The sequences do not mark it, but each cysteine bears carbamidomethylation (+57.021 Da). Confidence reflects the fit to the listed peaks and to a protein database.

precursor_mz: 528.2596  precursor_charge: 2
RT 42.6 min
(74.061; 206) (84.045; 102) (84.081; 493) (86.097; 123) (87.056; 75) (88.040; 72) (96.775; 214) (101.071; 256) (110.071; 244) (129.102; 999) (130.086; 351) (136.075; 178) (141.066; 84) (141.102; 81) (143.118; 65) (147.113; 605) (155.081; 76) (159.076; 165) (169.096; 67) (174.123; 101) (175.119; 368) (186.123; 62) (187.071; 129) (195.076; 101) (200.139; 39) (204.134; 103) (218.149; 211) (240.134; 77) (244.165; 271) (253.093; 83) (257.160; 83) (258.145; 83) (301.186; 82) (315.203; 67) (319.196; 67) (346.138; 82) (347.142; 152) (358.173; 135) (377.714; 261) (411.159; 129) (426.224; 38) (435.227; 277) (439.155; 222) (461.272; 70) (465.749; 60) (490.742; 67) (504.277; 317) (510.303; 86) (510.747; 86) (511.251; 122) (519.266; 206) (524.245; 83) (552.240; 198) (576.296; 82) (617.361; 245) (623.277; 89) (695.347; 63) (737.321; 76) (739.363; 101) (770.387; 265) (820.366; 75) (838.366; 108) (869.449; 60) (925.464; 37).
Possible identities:
1. GEDHIANTAK [very high]
Chemical formula: C43H70N14O17
Theoretical neutral mass: 1054.5043 Da
Precursor mass error: +0.3 ppm
Backbone bonds with an ion: 8 of 9
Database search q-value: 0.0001
Observed mass: 1054.505 Da
Stretches of unproven order: G1-E2
Peak identities: 74.061 = imm. T, 84.045 = imm. E-H2O, 84.081 = imm. K-NH3, 86.097 = imm. L/I, 87.056 = imm. N, 88.040 = imm. D, 110.071 = imm. H, 129.102 = y1-H2O+, 130.086 = y1-NH3+, 147.113 = y1+, 159.076 = a2+, 187.071 = b2+, 200.139 = y2-H2O+, 218.149 = y2+, 301.186 = y3-H2O+, 319.196 = y3+, 358.173 = int. ANTA, 377.714 = y7++, 411.159 = a4+, 426.224 = y8-H2O++, 435.227 = y8++, 439.155 = b4+, 490.742 = y9-H2O++, 504.277 = y5+, 524.245 = a5+, 552.240 = b5+, 617.361 = y6+, 623.277 = b6+, 737.321 = b7+, 838.366 = b8+, 869.449 = y8+

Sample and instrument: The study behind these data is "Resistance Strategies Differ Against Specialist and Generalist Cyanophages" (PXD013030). Sample details: organism: Synechococcus; treatment: cyanophage infection. Proteolysis was carried out with trypsin. MS2 spectra: HCD, acquired on Q Exactive.